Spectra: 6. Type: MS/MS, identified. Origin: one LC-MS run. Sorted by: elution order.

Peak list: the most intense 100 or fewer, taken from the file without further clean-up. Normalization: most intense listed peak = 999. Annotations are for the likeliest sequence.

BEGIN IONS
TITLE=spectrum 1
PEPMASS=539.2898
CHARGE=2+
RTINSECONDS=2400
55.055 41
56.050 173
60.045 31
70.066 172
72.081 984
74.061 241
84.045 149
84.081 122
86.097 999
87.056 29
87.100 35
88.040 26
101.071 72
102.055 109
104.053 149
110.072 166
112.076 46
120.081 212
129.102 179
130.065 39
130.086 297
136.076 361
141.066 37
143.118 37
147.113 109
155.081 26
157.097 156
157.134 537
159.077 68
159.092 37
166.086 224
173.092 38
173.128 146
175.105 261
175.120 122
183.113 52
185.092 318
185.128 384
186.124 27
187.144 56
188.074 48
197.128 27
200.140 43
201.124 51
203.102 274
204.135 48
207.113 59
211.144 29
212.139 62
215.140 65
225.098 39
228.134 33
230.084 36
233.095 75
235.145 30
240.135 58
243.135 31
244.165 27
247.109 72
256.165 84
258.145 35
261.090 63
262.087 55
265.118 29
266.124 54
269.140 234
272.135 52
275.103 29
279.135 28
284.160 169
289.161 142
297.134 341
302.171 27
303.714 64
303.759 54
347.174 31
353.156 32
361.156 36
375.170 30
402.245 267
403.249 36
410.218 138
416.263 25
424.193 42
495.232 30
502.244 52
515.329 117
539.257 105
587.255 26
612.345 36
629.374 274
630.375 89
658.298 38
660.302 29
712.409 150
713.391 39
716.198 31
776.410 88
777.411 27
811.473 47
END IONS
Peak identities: 72.081 [immonium V]; 74.061 [a1]; 86.097 [immonium L/I]; 87.056 [immonium N]; 87.100 [immonium L/I+i]; 104.053 [immonium M]; 175.105 [a2]; 175.120 [y1]; 185.092 [b2-H2O]; 203.102 [b2]; 272.135 [y2-NH3]; 284.160 [b3-H2O]; 289.161 [y2]; 302.171 [b3]; 361.156 [int VM[Oxidation]N]; 375.170 [int M[Oxidation]NL]; 402.245 [y3]; 403.249 [y3+i]; 515.329 [y4]; 612.345 [y5-NH3]; 629.374 [y5]; 630.375 [y5+i]; 712.409 [y6-CH4SO]; 776.410 [y6]; 777.411 [y6+i]; 811.473 [y7-CH4SO]
Candidates:
1. TTVM[Oxidation]NLLNR (99%)
Error: +0.2 ppm

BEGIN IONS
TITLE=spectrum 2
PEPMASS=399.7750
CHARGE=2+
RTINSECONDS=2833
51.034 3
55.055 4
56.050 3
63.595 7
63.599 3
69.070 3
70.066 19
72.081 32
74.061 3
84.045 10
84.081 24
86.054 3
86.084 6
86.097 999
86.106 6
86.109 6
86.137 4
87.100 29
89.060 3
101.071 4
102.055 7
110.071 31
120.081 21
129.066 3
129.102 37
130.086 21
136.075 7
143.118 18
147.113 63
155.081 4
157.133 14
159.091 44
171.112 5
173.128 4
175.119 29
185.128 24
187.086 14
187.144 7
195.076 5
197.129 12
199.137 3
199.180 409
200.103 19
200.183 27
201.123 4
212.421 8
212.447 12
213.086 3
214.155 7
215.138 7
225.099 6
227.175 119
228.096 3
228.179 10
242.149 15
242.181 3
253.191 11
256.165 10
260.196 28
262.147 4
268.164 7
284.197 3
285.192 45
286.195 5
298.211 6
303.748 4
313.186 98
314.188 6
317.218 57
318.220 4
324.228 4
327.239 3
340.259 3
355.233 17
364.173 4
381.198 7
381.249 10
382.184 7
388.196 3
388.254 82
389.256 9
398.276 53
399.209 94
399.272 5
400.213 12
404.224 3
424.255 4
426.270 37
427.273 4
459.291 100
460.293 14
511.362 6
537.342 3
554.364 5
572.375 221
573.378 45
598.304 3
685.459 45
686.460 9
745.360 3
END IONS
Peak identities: 84.081 [immonium K-NH3]; 86.097 [immonium L/I]; 101.071 [int AG-CO]; 129.066 [int AG]; 129.102 [y1-H2O]; 130.086 [y1-NH3]; 143.118 [int GI-CO]; 147.113 [y1]; 157.133 [int LA-CO]; 171.112 [int GI]; 185.128 [int LA]; 199.180 [a2]; 200.103 [int AAG]; 200.183 [a2+i]; 227.175 [b2]; 228.179 [b2+i]; 242.149 [int AGI]; 256.165 [int LAA]; 260.196 [y2]; 298.211 [int LLA]; 313.186 [int LAAG]; 314.188 [int LAAG+i]; 317.218 [y3]; 318.220 [y3+i]; 340.259 [b3]; 388.254 [y4]; 389.256 [y4+i]; 459.291 [y5]; 460.293 [y5+i]; 572.375 [y6]; 573.378 [y6+i]; 685.459 [y7]; 686.460 [y7+i]
Candidates:
1. LLLAAGIK (99%)
Error: -2.5 ppm

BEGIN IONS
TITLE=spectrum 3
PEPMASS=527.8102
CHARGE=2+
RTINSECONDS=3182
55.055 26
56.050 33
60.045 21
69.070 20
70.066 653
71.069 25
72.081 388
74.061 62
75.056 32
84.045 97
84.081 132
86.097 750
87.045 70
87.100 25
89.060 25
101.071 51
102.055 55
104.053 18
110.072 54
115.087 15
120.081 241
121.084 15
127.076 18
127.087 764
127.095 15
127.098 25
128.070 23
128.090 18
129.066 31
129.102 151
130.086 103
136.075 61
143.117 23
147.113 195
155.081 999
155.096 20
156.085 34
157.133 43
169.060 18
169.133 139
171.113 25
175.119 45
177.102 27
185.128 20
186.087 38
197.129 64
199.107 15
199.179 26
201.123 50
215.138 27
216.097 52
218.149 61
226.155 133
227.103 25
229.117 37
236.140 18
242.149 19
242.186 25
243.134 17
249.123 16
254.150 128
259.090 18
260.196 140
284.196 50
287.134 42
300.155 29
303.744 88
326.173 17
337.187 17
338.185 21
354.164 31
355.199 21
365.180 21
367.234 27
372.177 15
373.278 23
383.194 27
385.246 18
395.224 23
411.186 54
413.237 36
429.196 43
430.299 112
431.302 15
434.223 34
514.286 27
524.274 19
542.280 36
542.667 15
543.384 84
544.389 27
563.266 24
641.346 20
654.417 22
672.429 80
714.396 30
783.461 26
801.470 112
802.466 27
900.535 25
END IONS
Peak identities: 70.066 [immonium P]; 71.069 [immonium P+i]; 72.081 [immonium V]; 84.045 [immonium E-H2O]; 84.081 [immonium K-NH3]; 86.097 [immonium L/I]; 87.100 [immonium L/I+i]; 102.055 [immonium E]; 127.087 [a2]; 129.102 [y1-H2O]; 130.086 [y1-NH3]; 143.117 [int LG-CO]; 147.113 [y1]; 155.081 [b2]; 156.085 [b2+i]; 169.133 [int PV-CO]; 171.113 [int LG]; 197.129 [int PV]; 201.123 [int VE-CO]; 215.138 [int EL-CO]; 226.155 [a3]; 229.117 [int VE]; 236.140 [b3-H2O]; 242.186 [y2-H2O]; 243.134 [int EL]; 254.150 [b3]; 259.090 [int EE]; 260.196 [y2]; 284.196 [int LGL]; 300.155 [int ELG]; 326.173 [int PVE]; 354.164 [int EEL-H2O]; 355.199 [a4]; 365.180 [b4-H2O]; 372.177 [int EEL]; 373.278 [y3]; 383.194 [b4]; 413.237 [int ELGL]; 429.196 [int EELG]; 430.299 [y4]; 431.302 [y4+i]; 543.384 [y5]; 544.389 [y5+i]; 654.417 [y6-H2O]; 672.429 [y6]; 783.461 [y7-H2O]; 801.470 [y7]; 802.466 [y7+i]; 900.535 [y8]
Candidates:
1. GPVEELGLLK (99%)
Error: -1.1 ppm

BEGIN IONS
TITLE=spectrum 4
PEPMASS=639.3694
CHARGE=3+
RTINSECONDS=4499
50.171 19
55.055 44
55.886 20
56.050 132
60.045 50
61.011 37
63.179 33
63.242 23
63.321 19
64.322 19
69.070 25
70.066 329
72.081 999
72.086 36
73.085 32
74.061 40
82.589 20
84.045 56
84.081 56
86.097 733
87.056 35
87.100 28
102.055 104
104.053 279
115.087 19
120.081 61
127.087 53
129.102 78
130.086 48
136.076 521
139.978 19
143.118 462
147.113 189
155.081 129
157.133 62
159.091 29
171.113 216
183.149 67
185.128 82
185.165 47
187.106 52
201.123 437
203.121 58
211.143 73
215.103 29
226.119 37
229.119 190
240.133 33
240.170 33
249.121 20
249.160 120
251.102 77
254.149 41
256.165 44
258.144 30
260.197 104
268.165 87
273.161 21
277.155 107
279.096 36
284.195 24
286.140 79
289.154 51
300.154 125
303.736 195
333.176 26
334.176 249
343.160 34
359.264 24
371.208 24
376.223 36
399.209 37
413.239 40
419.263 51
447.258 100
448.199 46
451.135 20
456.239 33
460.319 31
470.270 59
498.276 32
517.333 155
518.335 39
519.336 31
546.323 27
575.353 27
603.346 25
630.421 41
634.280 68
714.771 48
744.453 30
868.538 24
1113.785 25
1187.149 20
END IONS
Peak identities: 70.066 [immonium P]; 72.081 [immonium V]; 73.085 [immonium V+i]; 74.061 [y1²⁺]; 84.045 [immonium E-H2O]; 84.081 [immonium K-NH3]; 86.097 [immonium L/I]; 87.056 [immonium N]; 87.100 [immonium L/I+i]; 102.055 [immonium E]; 104.053 [immonium M]; 127.087 [int GP-CO]; 129.102 [y1-H2O]; 130.086 [y1-NH3]; 136.076 [immonium Y]; 143.118 [a2]; 147.113 [y1]; 155.081 [int GP]; 171.113 [b2]; 183.149 [int PL-CO]; 201.123 [int TV]; 211.143 [int PL]; 240.133 [int GTV-H2O]; 249.160 [int YL-CO]; 254.149 [int VGP]; 258.144 [int GTV]; 260.197 [y2]; 268.165 [int GPL]; 277.155 [int YL]; 334.176 [b3]; 343.160 [int VEN]; 359.264 [y3]; 376.223 [int VYL]; 419.263 [a4]; 447.258 [b4]; 460.319 [y4]; 517.333 [y5]; 518.335 [a5]; 546.323 [b5]; 575.353 [a6]; 603.346 [b6]; 630.421 [y6]; 744.453 [y7]
Candidates:
1. AVYLVGPLMVENLGTVLK (99%)
Error: +0.6 ppm
Likely interfering peptide: DIAIAVDVASSELWDADK [z=3] - 229.119 [b2]; 300.154 [b3]; 333.176 [y3]; 413.239 [b4]; 634.280 [y5]

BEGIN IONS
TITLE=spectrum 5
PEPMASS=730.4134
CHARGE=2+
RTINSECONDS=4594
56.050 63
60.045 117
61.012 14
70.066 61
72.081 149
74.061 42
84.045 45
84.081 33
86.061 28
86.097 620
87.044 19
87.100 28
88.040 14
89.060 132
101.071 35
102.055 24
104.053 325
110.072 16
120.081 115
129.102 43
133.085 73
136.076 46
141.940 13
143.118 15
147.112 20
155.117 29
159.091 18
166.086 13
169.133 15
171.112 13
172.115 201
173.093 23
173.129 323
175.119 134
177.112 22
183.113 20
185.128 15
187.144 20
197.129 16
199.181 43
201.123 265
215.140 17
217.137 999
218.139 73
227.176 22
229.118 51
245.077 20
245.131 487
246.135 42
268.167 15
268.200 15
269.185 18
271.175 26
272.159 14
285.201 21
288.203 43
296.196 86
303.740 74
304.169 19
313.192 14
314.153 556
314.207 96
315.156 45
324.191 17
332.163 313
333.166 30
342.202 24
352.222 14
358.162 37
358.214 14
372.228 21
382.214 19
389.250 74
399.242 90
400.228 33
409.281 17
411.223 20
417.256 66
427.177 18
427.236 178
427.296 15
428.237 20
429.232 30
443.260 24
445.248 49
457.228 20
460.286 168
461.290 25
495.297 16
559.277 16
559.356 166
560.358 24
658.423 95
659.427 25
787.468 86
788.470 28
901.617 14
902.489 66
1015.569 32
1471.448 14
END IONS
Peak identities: 60.045 [immonium S]; 72.081 [immonium V]; 74.061 [immonium T]; 84.045 [immonium E-H2O]; 86.097 [immonium L/I]; 87.100 [immonium L/I+i]; 88.040 [immonium D]; 102.055 [immonium E]; 104.053 [immonium M]; 143.118 [int VA-CO]; 171.112 [int VA]; 173.093 [int AT]; 173.129 [int LS-CO]; 175.119 [y1]; 183.113 [int LS-H2O]; 187.144 [int TI-CO]; 197.129 [int TI-H2O]; 199.181 [int IL-CO]; 201.123 [int LS]; 215.140 [int TI]; 217.137 [a2]; 218.139 [a2+i]; 227.176 [int IL]; 229.118 [int LD]; 245.077 [int DE]; 245.131 [b2]; 246.135 [b2+i]; 271.175 [y2-NH3]; 272.159 [int VAT]; 288.203 [y2]; 296.196 [int LSI-H2O]; 304.169 [a3]; 314.153 [b3-H2O]; 314.207 [int LSI]; 315.156 [b3-H2O+i]; 332.163 [b3]; 333.166 [b3+i]; 342.202 [int ILD]; 358.162 [int LDE]; 372.228 [y3-NH3]; 389.250 [y3]; 417.256 [a4]; 427.236 [b4-H2O]; 428.237 [b4-H2O+i]; 429.232 [int SILD]; 443.260 [y4-NH3]; 445.248 [b4]; 457.228 [int LDEV]; 460.286 [y4]; 461.290 [y4+i]; 559.356 [y5]; 560.358 [y5+i]; 658.423 [y6]; 659.427 [y6+i]; 787.468 [y7]; 788.470 [y7+i]; 902.489 [y8]; 1015.569 [y9]
Candidates:
1. MLSILDEVVATIR (99%)
Error: +0.4 ppm

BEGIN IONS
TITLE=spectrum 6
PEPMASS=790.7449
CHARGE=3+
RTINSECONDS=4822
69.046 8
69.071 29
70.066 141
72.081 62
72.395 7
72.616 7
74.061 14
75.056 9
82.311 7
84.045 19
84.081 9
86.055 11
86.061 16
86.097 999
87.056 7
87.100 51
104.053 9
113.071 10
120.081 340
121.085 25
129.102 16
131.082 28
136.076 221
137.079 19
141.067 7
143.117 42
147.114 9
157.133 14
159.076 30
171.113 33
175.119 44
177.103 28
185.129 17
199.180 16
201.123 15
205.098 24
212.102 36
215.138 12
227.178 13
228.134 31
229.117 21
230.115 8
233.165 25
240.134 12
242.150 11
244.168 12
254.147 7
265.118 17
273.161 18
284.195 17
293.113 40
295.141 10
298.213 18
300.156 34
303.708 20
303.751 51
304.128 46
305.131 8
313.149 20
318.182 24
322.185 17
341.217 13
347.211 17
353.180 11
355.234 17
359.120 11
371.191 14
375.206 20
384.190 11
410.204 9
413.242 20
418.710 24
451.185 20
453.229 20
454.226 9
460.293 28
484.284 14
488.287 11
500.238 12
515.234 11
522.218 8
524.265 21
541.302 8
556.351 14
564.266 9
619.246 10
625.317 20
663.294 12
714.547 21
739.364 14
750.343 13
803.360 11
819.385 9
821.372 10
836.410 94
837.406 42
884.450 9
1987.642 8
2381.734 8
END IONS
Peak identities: 70.066 [immonium P]; 74.061 [immonium T]; 84.045 [immonium E-H2O]; 86.097 [immonium L/I]; 87.056 [immonium N]; 87.100 [immonium L/I+i]; 104.053 [immonium M]; 120.081 [immonium F]; 121.085 [immonium F+i]; 131.082 [a2]; 136.076 [immonium Y]; 137.079 [immonium Y+i]; 141.067 [b2-H2O]; 143.117 [int LG-CO]; 157.133 [int IA-CO]; 159.076 [b2]; 171.113 [int LG]; 175.119 [y1]; 177.103 [int GF-CO]; 185.129 [int IA]; 199.180 [int IL-CO]; 201.123 [int DI-CO]; 205.098 [int GF]; 212.102 [int PN]; 227.178 [int IL]; 228.134 [int GIG]; 229.117 [int DI]; 265.118 [int TY]; 284.195 [int ILG]; 293.113 [int YE]; 295.141 [int PNT-H2O]; 298.213 [int IAI]; 300.156 [int ADI]; 304.128 [b3-H2O]; 305.131 [b3-H2O+i]; 313.149 [int PNT]; 318.182 [int IGF]; 322.185 [y2]; 341.217 [int LGIG]; 355.234 [int AILG]; 371.191 [int ADIA]; 375.206 [int GIGF]; 384.190 [int PNTA]; 413.242 [int DIAI]; 418.710 [y7²⁺]; 451.185 [b4]; 453.229 [y3]; 515.234 [int PNTAM]; 522.218 [b5]; 524.265 [y4]; 619.246 [b6-H2O]; 625.317 [y5]; 739.364 [y6]; 750.343 [b7]; 803.360 [b8-H2O]; 819.385 [y7-NH3]; 821.372 [b8]; 836.410 [y7]; 837.406 [y7+i]
Candidates:
1. GTYEADIAILGIGFLPNTAMFR (90%)
Error: +1.7 ppm

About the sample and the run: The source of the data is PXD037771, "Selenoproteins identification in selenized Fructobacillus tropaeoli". The sample was sourced from Fructobacillus tropaeoli. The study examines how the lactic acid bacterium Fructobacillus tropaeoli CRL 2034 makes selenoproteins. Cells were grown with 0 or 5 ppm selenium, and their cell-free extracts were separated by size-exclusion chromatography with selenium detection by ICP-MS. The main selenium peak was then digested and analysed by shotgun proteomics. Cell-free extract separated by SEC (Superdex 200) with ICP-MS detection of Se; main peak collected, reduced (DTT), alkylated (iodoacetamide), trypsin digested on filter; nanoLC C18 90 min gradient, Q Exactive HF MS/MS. Conditions of this sample: strain: CRL 2034; material: cell-free extract; medium: MRSf; time: 24 h growth; extract: size-exclusion chromatography selenium peak fraction, trypsin digest. Proteolytic enzyme: trypsin. Fragmentation: HCD; instrument: Q Exactive HF.